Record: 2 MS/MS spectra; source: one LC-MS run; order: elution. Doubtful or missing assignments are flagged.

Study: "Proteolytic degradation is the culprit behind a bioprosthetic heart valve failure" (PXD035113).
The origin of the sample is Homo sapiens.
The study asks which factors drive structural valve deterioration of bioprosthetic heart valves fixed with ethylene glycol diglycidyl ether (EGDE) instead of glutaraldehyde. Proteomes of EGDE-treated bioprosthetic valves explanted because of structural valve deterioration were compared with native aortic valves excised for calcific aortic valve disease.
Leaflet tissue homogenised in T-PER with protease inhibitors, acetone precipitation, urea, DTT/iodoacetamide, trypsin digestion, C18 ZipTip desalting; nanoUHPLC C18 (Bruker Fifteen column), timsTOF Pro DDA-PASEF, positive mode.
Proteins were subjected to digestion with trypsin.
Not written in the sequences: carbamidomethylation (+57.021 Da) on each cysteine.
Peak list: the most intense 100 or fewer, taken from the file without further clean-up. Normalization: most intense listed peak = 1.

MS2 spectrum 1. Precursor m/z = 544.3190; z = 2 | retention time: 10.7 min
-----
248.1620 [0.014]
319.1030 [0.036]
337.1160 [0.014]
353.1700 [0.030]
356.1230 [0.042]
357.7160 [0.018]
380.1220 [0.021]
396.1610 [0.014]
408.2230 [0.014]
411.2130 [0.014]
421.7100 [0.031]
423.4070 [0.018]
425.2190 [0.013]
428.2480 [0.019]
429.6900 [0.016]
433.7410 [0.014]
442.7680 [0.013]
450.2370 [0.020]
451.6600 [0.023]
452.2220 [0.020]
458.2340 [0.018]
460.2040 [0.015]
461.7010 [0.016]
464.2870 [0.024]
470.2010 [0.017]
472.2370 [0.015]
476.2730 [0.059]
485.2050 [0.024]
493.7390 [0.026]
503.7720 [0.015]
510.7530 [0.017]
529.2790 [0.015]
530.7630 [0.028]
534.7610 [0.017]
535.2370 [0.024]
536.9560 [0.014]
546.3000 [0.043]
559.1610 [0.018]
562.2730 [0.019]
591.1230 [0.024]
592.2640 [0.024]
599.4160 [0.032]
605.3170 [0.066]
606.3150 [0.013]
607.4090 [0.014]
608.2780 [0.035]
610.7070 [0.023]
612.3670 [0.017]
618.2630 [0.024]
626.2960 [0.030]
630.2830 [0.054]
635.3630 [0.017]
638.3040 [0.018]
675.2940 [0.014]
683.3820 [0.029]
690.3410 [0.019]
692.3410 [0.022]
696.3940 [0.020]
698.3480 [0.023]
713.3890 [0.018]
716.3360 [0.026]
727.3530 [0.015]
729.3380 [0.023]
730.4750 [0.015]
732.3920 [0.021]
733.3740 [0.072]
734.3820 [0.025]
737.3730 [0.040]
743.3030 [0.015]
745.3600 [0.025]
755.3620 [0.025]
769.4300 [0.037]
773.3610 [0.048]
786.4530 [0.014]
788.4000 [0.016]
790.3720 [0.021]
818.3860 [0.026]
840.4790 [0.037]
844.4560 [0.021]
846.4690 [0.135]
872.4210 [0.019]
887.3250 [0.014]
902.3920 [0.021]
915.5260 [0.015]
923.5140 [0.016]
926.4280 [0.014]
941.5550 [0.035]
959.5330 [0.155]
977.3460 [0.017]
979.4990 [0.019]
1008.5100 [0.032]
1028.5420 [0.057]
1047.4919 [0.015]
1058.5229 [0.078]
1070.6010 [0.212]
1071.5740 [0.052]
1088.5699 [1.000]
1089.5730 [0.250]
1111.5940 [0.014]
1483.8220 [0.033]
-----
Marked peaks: 248.1620 y2 +TK | 476.2730 y4 +EV | 605.3170 y5 +E | 733.3740 y6 +Q | 846.4690 y7 +L | 959.5330 y8 +L | 612.3670 b5 | 840.4790 b7 +EV | 716.3360 y6-NH3 | 923.5140 b8-H2O | 606.3150 y5 M+1 | 734.3820 y6 M+1
Proposed sequence: KLLQEEVTK 99%

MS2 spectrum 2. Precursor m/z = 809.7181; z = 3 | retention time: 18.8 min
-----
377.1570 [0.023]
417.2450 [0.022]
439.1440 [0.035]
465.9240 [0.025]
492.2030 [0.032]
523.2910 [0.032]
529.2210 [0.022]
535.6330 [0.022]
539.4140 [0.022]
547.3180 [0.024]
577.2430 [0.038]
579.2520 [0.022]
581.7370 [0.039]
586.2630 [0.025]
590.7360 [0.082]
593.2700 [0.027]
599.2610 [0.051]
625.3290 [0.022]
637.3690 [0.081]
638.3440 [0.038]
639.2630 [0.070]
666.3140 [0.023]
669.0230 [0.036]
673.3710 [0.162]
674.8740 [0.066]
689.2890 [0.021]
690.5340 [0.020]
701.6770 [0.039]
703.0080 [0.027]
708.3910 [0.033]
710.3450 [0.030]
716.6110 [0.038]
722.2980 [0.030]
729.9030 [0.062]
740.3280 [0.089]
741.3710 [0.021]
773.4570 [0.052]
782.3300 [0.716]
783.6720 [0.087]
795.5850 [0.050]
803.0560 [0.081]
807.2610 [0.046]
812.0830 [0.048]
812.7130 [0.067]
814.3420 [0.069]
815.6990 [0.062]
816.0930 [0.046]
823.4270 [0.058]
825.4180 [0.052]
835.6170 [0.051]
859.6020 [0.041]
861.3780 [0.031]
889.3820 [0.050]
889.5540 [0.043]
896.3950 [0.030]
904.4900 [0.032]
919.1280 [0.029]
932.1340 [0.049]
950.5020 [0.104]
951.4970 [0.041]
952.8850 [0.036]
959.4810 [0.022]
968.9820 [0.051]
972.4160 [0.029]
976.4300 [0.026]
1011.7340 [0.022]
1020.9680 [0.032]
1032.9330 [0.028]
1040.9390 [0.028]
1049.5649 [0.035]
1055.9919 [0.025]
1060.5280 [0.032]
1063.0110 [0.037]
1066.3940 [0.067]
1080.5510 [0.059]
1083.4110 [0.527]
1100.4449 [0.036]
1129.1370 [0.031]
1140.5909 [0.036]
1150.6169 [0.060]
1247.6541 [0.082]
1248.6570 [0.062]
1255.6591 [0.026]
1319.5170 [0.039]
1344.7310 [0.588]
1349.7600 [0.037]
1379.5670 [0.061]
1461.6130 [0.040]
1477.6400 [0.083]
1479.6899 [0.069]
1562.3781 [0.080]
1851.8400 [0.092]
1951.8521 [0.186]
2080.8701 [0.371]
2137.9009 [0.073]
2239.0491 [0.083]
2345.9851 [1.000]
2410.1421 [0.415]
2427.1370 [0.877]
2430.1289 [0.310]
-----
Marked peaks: 1247.6541 y11 | 1344.7310 y12 +P | 1083.4110 b10 | 1477.6400 b14 | 2427.1370 precursor | 1248.6570 y11 M+1
Proposed sequence: MEYASDASLDPEAPWPPAPRAR 60%; alternatively other 40%